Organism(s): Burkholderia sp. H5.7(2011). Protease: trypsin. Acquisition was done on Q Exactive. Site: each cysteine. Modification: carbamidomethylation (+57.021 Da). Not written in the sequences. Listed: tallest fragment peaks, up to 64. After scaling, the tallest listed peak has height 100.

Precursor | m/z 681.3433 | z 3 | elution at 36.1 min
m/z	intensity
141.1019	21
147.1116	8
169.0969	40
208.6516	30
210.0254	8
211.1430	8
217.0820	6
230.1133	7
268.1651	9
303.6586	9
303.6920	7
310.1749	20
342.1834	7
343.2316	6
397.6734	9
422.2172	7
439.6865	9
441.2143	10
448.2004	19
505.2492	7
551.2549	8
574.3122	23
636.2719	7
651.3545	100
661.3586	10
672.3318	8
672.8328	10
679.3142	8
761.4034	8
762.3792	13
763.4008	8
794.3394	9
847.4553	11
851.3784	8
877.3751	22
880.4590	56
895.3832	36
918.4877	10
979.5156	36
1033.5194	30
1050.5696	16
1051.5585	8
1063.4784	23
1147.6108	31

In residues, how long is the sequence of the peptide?
Peptide length = 18 residues.

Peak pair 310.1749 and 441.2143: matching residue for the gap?
It works out to 131.0394, which fits methionine (M) (residue mass 131.0405).

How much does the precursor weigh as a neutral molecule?
Subtract 1.00728 from the m/z and multiply the result by 3: 2041.008 Da.

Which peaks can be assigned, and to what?
- 141.1019: internal PA-CO
- 147.1116: y1
- 169.0969: internal PA
- 211.1430: internal PL
- 217.0820: internal DT
- 230.1133: internal TQ
- 268.1651: internal PAV
- 310.1749: y2
- 342.1834: internal PLM
- 397.6734: b7²⁺
- 422.2172: b4
- 439.6865: b8-NH3²⁺
- 441.2143: y3
- 448.2004: b8²⁺
- 505.2492: internal PLMY
- 551.2549: b5
- 574.3122: y10²⁺
- 651.3545: y5
- 679.3142: b6
- 762.3792: y6-NH3
- 794.3394: b7
- 877.3751: b8-H2O
- 880.4590: y7
- 895.3832: b8
- 979.5156: y8
- 1033.5194: y9-NH3
- 1050.5696: y9
- 1063.4784: b10
- 1147.6108: y10

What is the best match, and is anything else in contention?
LGHNEQDTPAVTQPLMYK
Estimated probability: 0.99
Other possibilities: n/a

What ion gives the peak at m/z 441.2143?
Peak m/z 441.2143 -> y3: the last 3 residues (MYK), charge 1+.

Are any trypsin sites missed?
The peptide contains none.

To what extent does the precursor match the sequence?
Error in ppm: +6.9 (calculated m/z 681.3386).

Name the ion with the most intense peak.
Ion y5 is the peak at m/z 651.3545: the last 5 residues (PLMYK), charge 1+.